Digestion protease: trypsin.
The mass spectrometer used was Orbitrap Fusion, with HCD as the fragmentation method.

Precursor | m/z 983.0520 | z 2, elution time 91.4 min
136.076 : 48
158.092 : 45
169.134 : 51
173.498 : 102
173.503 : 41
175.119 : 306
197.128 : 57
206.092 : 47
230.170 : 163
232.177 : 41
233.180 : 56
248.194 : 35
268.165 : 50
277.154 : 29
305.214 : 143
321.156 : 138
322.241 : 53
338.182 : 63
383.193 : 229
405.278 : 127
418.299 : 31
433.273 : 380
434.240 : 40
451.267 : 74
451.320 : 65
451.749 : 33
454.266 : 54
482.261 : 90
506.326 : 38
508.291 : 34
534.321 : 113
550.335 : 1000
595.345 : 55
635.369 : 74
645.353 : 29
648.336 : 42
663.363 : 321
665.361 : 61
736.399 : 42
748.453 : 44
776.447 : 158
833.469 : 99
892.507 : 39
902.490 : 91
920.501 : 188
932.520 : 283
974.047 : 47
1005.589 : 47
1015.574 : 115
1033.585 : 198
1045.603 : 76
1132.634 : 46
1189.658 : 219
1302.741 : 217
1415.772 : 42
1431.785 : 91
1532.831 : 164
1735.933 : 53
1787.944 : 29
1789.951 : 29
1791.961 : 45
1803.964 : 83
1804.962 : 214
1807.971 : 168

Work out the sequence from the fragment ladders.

The neutral mass calculated from the precursor m/z 983.0520 and charge 2+ is 1964.089 Da.

Reading the y ions from the C-terminus, with water plus a proton (19.018) as the start:
y1 175.119: +156.101 = R
y2 338.182: +163.063 = Y
y3 451.267: +113.085 = L/I
y4 550.335: +99.068 = V
y5 665.361: +115.026 = D
y6 736.399: +71.038 = A
y8 932.520: +196.121 = tentatively P + V, order unknown
y9 1045.603: +113.083 = L/I
y10 1132.634: +87.031 = S
y11 1189.658: +57.024 = G
y12 1302.741: +113.083 = L/I
y13 1431.785: +129.044 = E
y14 1532.831: +101.046 = T
Gap from the last y ion to MH+: 432.27 = Q with the terminal +304.21

Reading from the N-terminal end, the b series starts at a proton (1.007):
b1 433.273: +432.266 = Q with the terminal +304.21
b2 534.321: +101.048 = T
b3 663.363: +129.042 = E
b4 776.447: +113.084 = L/I
b5 833.469: +57.022 = G
b6 920.501: +87.032 = S
b7 1033.585: +113.084 = L/I
b ion 1415.772: +382.187 = a gap, not read here

The steps fix [TMTpro]-QTELGSL[gap 196.121]ADVLYR, where a mass stands for residues that they leave open. L stands for leucine or isoleucine, which have the same mass.

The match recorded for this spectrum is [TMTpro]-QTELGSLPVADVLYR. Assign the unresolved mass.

- PV: calculated 196.121, observed 196.121
Peptide mass: 1964.090 Da (calculated).

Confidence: 99%
Assigned peaks:
550.34	y4
433.27	b1
663.36	b3
175.12	y1
932.52	y8
383.19	int(PVAD)
1189.66	y11
1302.74	y12
1033.59	b7
920.50	b6
1532.83	y14
776.45	b4
305.21	intact tag
321.16	y2-NH3
405.28	a1
1015.57	b7-H2O
534.32	b2
833.47	b5
902.49	b6-H2O
1431.79	y13
482.26	int(PVADV)
1045.60	y9
635.37	a3
451.27	y3
338.18	y2
665.36	y5
197.13	int(PV)
595.35	int(PVADVL)
169.13	int(PV-CO)
268.17	int(PVA)
136.08	immonium Y
974.05	precursor-H2O++
1005.59	a7
1132.63	y10
158.09	y1-NH3
748.45	a4
1415.77	b11
648.34	y5-NH3
736.40	y6
434.24	y3-NH3
892.51	a6
506.33	a2
277.15	int(LY)
645.35	b3-H2O